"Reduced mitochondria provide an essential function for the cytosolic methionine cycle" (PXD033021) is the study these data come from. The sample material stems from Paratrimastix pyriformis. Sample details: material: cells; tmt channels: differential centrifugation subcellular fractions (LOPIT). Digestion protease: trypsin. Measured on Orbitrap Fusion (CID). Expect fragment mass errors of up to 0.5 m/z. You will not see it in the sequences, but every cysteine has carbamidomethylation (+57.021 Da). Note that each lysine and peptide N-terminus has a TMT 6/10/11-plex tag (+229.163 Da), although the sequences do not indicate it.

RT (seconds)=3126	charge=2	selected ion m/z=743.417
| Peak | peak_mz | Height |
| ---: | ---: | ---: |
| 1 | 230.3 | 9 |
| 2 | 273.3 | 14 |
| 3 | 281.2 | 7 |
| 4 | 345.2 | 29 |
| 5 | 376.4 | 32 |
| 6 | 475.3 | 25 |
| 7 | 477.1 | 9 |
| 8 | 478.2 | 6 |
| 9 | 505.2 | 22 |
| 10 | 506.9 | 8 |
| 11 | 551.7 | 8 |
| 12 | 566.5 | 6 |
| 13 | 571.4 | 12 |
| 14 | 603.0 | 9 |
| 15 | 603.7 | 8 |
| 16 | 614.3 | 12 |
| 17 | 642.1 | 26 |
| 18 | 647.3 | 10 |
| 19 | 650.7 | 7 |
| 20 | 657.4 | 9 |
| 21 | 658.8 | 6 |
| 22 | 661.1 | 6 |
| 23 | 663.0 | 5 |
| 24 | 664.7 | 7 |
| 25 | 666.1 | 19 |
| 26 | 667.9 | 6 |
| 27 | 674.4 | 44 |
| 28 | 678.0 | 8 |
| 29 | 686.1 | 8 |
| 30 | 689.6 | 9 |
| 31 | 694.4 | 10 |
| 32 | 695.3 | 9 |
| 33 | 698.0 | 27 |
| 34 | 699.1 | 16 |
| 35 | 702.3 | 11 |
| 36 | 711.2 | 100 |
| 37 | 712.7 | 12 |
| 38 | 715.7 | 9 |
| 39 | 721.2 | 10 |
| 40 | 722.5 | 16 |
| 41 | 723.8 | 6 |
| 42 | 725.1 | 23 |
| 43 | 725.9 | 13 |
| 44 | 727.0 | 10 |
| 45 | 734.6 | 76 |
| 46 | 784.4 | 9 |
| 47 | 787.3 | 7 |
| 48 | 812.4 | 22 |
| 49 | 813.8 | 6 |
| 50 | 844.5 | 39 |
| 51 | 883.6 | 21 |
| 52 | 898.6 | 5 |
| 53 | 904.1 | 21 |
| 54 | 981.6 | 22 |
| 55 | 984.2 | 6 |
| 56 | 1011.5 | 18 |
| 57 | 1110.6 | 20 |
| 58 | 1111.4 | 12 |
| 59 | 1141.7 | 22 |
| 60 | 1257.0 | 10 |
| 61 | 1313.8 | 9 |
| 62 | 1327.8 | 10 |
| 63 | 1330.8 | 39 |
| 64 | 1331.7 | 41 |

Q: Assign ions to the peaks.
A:
| m/z | ion |
|---|---|
| 376.4 | y1+ +K |
| 475.3 | y2+ +V |
| 674.4 | y4+ +AQ |
| 844.5 | y6+ +GI |
| 981.6 | y7+ +H |
| 1141.7 | y8+ +C |
| 571.4 | y8++ |
| 345.2 | b1+ +D |
| 505.2 | b2+ +C |
| 812.4 | b5+ +HGI |
| 1011.5 | b7+ +AQ |
| 1110.6 | b8+ +V |
| 657.4 | y4-NH3+ |
| 477.1 | a2+ |
| 614.3 | a3+ |
| 784.4 | a5+ |
| 734.6 | prec-H2O++ |

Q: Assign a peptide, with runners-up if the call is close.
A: DCHGIAQVK - very strong

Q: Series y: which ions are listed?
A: y1, y2, y4, y6, y7 and y8.

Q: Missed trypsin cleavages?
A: Missed cleavages: none.

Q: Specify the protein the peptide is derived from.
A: 40S ribosomal protein S13 (PAPYR_401, A0ABQ8V238), residues 56 to 64.

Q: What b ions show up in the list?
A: b1, b2, b5, b7 and b8.